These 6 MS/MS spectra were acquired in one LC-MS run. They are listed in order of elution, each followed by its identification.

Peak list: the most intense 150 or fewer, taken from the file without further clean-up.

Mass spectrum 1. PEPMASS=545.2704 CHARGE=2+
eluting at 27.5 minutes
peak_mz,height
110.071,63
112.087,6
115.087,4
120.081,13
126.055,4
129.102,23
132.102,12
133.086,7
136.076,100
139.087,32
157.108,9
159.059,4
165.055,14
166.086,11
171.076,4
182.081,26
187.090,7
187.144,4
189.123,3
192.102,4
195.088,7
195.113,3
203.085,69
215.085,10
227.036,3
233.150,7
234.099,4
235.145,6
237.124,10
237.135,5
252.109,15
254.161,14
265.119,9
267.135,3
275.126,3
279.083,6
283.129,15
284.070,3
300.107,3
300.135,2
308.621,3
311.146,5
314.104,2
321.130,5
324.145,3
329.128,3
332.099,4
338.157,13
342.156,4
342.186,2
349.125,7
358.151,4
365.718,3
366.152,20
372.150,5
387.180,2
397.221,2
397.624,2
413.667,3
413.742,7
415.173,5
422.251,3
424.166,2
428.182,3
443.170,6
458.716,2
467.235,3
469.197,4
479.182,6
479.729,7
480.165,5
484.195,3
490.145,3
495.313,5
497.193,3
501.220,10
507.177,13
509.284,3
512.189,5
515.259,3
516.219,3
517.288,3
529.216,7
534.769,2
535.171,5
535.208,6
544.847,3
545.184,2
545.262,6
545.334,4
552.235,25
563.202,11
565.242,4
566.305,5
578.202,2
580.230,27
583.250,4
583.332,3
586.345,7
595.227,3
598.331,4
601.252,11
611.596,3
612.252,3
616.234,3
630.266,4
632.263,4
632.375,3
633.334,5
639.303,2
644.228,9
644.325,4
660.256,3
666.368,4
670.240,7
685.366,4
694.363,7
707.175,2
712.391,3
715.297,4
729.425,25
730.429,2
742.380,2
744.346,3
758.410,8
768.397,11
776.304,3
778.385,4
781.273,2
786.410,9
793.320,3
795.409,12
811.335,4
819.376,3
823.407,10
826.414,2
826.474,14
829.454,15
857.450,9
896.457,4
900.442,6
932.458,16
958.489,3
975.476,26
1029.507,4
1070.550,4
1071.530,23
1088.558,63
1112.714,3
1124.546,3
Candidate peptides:
#1 RPPASGQETF, probable, 90%
Mass error: +1.1 ppm
Bonds covered: 7 of 9
Precursor neutral mass: 1088.526 Da
Matched peaks:
immonium R-NH3	112.087
immonium F	120.081
y1	166.086
b2-NH3	237.135
b2	254.161
y2	267.135
b4	422.251
b5	509.284
b6	566.305
a7	666.368
b7	694.363
a8	795.409
b8	823.407
Probably mixed in: RPVASSSTATL [z=2] - y1 132.102, y2 233.150, b6 598.331, b7 685.366, b8 786.410, b9 857.450, b10 958.489

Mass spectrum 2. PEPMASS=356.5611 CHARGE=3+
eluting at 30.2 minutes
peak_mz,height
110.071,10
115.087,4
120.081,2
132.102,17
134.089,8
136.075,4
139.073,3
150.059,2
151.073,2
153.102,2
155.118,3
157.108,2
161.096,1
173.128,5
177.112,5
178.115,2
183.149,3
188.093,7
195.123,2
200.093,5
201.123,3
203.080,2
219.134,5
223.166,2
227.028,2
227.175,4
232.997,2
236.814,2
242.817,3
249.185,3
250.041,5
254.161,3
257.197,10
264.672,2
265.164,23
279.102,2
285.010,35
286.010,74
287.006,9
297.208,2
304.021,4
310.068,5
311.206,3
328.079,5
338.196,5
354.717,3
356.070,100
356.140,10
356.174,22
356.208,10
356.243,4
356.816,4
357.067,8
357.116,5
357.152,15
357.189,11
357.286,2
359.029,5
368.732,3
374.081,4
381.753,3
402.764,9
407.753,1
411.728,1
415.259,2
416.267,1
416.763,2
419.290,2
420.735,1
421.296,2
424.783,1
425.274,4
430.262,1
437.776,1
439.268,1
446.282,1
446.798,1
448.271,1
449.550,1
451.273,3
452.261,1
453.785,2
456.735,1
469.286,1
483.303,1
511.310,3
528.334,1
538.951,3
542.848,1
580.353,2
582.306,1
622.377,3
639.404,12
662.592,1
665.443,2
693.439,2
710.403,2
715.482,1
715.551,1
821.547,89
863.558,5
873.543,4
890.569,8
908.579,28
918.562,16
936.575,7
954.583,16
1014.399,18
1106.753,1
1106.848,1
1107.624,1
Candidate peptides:
#1 RPTRKPLSL, probable, 90%
Mass error: +0.3 ppm
Bonds covered: 6 of 8
Precursor neutral mass: 1066.661 Da
Matched peaks:
y1	132.102
y2-H2O	201.123
y2	219.134
b2	254.161
b6++	368.732
b7-NH3++	416.763
b7++	425.274
b4	511.310
b5-NH3	622.377
b5	639.404
a8	908.579
b8-H2O	918.562
b8	936.575

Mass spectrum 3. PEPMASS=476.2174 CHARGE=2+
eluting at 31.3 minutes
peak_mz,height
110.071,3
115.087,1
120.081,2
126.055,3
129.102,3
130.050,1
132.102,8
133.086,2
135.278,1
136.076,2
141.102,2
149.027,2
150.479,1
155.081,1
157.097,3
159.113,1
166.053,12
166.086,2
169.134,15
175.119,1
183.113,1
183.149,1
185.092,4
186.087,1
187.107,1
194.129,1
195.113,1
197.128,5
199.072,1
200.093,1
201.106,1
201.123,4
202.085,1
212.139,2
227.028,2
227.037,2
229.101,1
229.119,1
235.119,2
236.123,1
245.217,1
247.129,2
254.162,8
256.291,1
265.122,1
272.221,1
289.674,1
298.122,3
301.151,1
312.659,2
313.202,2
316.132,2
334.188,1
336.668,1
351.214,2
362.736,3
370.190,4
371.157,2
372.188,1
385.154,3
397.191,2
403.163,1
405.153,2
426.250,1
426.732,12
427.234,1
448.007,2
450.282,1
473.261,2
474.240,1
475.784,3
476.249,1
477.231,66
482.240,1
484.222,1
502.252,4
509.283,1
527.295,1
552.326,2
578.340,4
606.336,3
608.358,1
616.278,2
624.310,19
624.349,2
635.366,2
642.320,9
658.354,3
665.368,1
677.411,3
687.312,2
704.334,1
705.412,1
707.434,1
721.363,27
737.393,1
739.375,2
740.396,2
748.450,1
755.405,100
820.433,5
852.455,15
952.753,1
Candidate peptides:
#1 SPMSVNAVM[Oxidation], probable, 90%
Mass error: +0.1 ppm
Bonds covered: 6 of 8
Precursor neutral mass: 950.420 Da
Matched peaks:
a2	157.097
y1	166.053
b2	185.092
y2-CH4SO	201.123
y2	265.122
b3-H2O	298.122
b3	316.132
b4-H2O	385.154
b4	403.163
b5-H2O	484.222
b6	616.278
b7	687.312
Probably mixed in: VPPRPSADL [z=2] - y1 132.102, b2 197.128, y2 247.129, b4 450.282, y5 502.252, y6 658.354, y7 755.405, b8 820.433, y8 852.455

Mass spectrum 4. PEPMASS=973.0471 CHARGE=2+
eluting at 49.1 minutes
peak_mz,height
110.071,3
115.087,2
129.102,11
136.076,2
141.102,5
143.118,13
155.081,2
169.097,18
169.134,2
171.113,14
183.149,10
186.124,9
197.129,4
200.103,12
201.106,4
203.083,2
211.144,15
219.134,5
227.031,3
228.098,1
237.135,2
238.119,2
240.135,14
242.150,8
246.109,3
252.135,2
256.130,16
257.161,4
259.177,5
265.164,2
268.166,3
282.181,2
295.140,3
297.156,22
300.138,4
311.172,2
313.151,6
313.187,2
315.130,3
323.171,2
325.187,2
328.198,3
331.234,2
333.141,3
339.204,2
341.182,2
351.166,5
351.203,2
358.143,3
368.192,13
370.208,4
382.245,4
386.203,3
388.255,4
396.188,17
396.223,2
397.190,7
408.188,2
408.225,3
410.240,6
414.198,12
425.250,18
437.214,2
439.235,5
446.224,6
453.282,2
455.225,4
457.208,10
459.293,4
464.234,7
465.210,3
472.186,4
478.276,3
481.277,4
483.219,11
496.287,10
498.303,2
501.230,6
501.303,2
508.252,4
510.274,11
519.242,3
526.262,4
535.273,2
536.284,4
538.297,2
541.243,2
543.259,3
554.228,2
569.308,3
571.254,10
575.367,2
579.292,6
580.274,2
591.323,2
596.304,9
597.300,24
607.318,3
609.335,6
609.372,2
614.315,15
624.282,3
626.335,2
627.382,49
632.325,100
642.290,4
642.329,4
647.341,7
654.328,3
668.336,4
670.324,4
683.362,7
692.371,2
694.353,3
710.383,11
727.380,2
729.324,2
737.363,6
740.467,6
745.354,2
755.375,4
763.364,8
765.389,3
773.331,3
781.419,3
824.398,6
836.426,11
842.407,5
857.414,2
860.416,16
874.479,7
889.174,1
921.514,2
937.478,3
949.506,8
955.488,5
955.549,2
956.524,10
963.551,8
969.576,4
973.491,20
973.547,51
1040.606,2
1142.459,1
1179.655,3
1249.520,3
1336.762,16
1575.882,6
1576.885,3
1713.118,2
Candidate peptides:
#1 GLAQPAAPAQASAAIPAAGKAL, probable, 90%
Mass error: +0.2 ppm
Bonds covered: 12 of 21
Precursor neutral mass: 1944.080 Da
Matched peaks:
a2	143.118
b2	171.113
b3	242.150
y3	331.234
b4	370.208
y4	388.255
y5	459.293
b6	538.297
b7-H2O	591.323
b7	609.335
y7	627.382
y8	740.467
y11	969.576
y12	1040.606
y15	1336.762
y18	1575.882
y18 13C	1576.885

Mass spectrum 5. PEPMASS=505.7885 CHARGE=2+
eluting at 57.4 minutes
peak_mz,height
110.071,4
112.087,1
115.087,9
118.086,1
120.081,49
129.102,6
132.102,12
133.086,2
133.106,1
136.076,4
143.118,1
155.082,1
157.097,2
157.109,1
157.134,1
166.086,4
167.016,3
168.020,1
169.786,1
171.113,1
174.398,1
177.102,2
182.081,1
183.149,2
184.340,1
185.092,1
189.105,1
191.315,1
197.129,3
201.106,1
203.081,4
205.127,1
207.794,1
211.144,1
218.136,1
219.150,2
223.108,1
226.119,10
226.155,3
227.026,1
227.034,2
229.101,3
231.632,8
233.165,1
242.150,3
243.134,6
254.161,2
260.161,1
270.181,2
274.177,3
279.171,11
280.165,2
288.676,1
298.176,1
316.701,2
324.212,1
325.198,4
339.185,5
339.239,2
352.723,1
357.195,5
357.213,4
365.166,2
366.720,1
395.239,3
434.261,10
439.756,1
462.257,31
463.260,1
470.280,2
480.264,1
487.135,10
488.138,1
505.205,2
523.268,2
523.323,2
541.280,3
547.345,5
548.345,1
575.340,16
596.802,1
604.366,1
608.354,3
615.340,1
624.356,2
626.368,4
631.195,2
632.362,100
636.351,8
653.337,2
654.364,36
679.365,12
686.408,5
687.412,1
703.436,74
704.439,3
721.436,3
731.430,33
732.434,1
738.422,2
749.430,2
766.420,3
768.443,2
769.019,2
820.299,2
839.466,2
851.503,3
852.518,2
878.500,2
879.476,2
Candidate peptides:
#1 KPMPSLPQL, probable, 90%
Mass error: -0.6 ppm
Bonds covered: 6 of 8
Precursor neutral mass: 1009.562 Da
Matched peaks:
y1	132.102
y1 13C	133.106
b2	226.155
y2-H2O	242.150
y2-NH3	243.134
y2	260.161
b3-H2O	339.185
b3	357.195
y3	357.213
b5-H2O	523.268
b5	541.280
a6	626.368
b6-H2O	636.351
b6	654.364
b8	879.476
Probably mixed in: RPAHLGVFL [z=2] - b2 254.161, y2 279.171, b3 325.198, b4 462.257, y5 548.345, b5 575.340, b6 632.362, b7 731.430, b8 878.500

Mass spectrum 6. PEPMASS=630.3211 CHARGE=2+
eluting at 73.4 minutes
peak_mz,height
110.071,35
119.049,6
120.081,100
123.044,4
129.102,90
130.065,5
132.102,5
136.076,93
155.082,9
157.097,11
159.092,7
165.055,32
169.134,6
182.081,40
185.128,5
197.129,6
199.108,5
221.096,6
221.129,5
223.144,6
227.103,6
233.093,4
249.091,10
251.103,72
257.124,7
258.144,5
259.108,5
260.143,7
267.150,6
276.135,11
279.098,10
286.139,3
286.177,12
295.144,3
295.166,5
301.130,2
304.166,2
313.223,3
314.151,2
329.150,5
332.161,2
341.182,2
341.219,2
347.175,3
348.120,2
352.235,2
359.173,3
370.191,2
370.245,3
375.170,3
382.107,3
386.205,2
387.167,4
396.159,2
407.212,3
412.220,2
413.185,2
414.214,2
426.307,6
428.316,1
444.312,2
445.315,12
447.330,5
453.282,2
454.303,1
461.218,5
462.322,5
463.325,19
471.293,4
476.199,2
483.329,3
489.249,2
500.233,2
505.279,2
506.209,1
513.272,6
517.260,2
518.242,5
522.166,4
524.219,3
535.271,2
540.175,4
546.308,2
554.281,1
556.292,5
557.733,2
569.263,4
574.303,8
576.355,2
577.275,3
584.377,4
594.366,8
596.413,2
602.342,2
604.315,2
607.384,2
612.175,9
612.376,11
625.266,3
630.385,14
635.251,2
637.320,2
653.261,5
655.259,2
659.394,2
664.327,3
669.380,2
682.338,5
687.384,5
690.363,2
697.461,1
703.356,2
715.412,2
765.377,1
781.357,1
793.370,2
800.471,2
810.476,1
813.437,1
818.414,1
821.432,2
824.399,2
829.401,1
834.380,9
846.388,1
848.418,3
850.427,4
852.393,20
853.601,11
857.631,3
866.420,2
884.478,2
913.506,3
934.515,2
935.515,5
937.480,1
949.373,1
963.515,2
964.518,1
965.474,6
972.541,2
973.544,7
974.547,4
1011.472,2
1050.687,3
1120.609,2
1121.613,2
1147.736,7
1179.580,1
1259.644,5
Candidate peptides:
#1 DYCTGLKALLY, confident, 99%
Mass error: +0.7 ppm
Bonds covered: 8 of 10
Precursor neutral mass: 1258.628 Da
Matched peaks:
immonium Y	136.076
y1	182.081
a2	251.103
b2	279.098
y2	295.166
int. LKA	313.223
int. GLKA	370.245
int. CTGL	375.170
b3	382.107
int. LKAL	426.307
b5-H2O	522.166
b5	540.175
y5	607.384
a6	625.266
b6-H2O	635.251
b6	653.261
b7	781.357
a8	824.399
b8-H2O	834.380
b8	852.393
a9	937.480
b9	965.474

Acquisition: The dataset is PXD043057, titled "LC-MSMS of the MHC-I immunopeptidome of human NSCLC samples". Derived from Homo sapiens. Experimental condition: material: lung tumor tissue; clinical group: non-small cell lung carcinoma; extract: MHC class I immunoprecipitation (W6/32), eluted peptides. Keep in mind that nobody digested this sample with a protease before measuring it. The peptides were measured on orbitrap.